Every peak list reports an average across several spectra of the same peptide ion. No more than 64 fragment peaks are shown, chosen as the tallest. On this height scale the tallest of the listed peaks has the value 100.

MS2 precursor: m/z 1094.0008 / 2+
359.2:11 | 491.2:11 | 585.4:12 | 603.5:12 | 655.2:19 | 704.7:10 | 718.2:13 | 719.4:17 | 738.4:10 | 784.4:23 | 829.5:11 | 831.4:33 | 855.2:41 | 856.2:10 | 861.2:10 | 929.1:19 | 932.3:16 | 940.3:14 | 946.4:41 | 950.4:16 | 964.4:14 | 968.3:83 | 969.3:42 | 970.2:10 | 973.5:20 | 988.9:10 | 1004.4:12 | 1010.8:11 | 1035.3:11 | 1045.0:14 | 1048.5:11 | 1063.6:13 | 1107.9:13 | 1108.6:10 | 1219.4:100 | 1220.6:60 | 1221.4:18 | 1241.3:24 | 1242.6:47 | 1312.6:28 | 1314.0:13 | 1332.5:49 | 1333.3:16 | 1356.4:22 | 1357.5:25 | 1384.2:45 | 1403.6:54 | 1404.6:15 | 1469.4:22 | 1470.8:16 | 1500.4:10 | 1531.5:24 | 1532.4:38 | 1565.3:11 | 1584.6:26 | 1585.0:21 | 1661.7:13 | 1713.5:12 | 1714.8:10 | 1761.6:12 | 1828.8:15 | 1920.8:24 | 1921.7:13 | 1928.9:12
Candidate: HEC[+57.0215]VEEAILC[+57.0215]DIDEDVIK
P(correct): 0.99
Chemical formula: C91H147N23O35S2 | Calculated mass: 2185.9871 Da | Share of listed intensity explained: 61% | Cleavages seen: 13 of 17 | Protein: Spermidine synthase (SPBC12C2.07c, Q09741) | Residues: 109-126 | Species: Schizosaccharomyces pombe
Ions assigned:
359.2,y3
655.2,b5
718.2,y6
784.4,b6
831.4,y7
855.2,b7
856.2,b7 isotope
940.3,a8
946.4,y8
950.4,b8-H2O
964.4,b16 2+
968.3,b8
969.3,b8 isotope
1219.4,y10
1220.6,y10 isotope
1241.3,b10
1332.5,y11
1333.3,y11 isotope
1356.4,b11
1403.6,y12
1404.6,y12 isotope
1469.4,b12
1532.4,y13
1584.6,b13
1661.7,y14
1713.5,b14
1828.8,b15
1920.8,y16
1921.7,y16 isotope

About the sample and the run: The sample material stems from Schizosaccharomyces pombe. Precursor fragmentation: CID. Fragment m/z values are accurate only to about 0.5.